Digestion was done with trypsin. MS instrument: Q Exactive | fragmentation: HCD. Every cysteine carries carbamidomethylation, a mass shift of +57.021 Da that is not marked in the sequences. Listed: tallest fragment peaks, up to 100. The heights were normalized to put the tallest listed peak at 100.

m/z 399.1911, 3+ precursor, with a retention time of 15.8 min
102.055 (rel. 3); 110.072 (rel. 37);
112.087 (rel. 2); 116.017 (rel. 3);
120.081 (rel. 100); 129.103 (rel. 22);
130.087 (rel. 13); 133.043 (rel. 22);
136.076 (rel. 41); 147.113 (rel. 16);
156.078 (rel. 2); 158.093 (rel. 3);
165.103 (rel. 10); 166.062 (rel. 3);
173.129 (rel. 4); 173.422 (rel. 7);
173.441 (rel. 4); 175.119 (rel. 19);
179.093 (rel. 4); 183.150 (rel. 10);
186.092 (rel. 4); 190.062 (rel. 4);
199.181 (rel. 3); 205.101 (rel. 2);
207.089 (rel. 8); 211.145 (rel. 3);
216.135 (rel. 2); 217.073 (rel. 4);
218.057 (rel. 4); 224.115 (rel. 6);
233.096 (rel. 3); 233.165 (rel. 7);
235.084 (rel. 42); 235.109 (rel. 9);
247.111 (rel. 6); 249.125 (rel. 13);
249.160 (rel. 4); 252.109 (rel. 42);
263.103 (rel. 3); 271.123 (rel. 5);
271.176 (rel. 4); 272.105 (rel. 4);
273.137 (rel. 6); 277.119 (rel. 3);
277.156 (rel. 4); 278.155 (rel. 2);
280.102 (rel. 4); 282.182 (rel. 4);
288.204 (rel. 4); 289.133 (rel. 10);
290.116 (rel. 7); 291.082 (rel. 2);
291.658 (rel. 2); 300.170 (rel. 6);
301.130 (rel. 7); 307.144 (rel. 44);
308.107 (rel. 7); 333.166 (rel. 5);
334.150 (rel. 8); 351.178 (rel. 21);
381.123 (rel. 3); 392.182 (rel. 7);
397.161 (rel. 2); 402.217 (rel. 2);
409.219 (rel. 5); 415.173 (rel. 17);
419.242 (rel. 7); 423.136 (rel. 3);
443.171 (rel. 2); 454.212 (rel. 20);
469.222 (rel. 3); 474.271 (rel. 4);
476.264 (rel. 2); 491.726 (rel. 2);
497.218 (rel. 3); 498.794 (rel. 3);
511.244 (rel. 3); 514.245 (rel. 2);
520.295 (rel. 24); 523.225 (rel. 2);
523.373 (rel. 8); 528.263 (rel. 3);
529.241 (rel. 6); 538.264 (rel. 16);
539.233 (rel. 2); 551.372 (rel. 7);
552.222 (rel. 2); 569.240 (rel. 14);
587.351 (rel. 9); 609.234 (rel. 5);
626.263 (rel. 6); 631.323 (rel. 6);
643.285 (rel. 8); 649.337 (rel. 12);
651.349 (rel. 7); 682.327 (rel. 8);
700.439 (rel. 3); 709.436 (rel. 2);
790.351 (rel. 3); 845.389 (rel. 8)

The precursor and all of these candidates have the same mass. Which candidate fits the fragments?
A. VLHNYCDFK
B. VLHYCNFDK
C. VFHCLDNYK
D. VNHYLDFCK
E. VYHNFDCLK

D. In terms of matched b and y ions, the counts are 2 for A, 1 for B, 1 for C, 9 for D and 3 for E.

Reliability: 0.99
Marked peaks:
120.081  F immonium
307.144  y_2
136.076  Y immonium
110.072  H immonium
129.103  y_1-H2O
133.043  C(cam) immonium
351.178  b_3
454.212  y_3
415.173  int NHY
147.113  y_1
569.240  y_4
130.087  y_1-NH3
289.133  y_2-H2O
845.389  y_6
682.327  y_5
334.150  b_3-NH3
392.182  int YLD
290.116  y_2-NH3
529.241  int HYLD
333.166  b_3-H2O
497.218  b_4-NH3
423.136  int DFC
514.245  b_4
491.726  y_7^2